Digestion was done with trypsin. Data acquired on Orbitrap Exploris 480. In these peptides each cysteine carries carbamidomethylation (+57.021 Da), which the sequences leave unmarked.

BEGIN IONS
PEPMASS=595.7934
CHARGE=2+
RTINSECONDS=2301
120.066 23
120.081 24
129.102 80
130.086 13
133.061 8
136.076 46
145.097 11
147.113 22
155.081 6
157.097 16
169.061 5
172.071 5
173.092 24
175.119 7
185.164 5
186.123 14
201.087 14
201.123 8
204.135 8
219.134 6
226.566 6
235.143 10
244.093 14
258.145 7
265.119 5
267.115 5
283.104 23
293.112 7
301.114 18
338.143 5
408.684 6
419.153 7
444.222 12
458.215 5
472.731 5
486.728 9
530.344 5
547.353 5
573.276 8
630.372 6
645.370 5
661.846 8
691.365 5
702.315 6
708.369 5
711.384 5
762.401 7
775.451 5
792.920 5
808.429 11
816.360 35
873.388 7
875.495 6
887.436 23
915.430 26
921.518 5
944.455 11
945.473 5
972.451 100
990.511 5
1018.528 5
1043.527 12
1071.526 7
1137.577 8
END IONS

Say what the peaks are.
mz,ion
120.07,y1
120.08,imm(F)
201.12,y2-H2O
219.13,y2
244.09,int. EGG
258.15,y3-H2O
408.68,b8^2+
458.22,b9^2+
486.73,b10^2+
573.28,b5
702.32,b6
816.36,b8
887.44,a9
915.43,b9
944.46,a10
972.45,b10
1043.53,a11
1071.53,b11

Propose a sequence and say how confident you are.
1. FGRPDEGGVGVT (0.99)